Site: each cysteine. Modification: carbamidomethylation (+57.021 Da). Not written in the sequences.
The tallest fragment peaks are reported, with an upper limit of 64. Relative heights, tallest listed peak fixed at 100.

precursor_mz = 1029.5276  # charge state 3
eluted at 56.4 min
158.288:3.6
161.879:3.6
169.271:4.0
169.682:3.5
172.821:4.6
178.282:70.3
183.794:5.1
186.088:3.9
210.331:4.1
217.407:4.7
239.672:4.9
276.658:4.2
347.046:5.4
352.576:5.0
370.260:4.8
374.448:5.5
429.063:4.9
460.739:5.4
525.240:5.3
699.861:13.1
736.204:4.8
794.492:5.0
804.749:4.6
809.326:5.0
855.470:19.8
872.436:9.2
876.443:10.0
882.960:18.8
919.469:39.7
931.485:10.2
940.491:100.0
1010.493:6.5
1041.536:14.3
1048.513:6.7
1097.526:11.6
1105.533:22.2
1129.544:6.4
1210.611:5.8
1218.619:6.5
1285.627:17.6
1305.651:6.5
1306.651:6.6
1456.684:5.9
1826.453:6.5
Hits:
* LATGSDVEVGEAVGIIAAQSIGEPGTQLTM(+15.99)R	favoured
* LATGSDVEVGEAVGIIAAQSIGEP(+15.99)GTQLTMR	outside chance
Fragment annotation for the first candidate: {"y(8)-CH4SO": 855.470, "b(9)": 872.436, "y(8)": 919.469, "y(10)-CH4SO": 1041.536, "y(9)": 1048.513, "y(10)": 1105.533, "b(12)": 1129.544, "y(11)": 1218.619, "b(14)": 1285.627, "y(12)": 1305.651, "y(12) iso1": 1306.651}

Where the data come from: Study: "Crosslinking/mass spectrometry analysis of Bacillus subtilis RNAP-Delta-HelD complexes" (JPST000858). Recorded for this sample: organism: Bacillus subtilis; material: purified RNA polymerase complex; genotype: RNAP from helD and rpoE (delta) deletion strain; treatment: delta added; extract: SEC-enriched crosslinked peptides; fraction: SEC fraction 7. Protease used: trypsin. Which instrument? Orbitrap Fusion Lumos.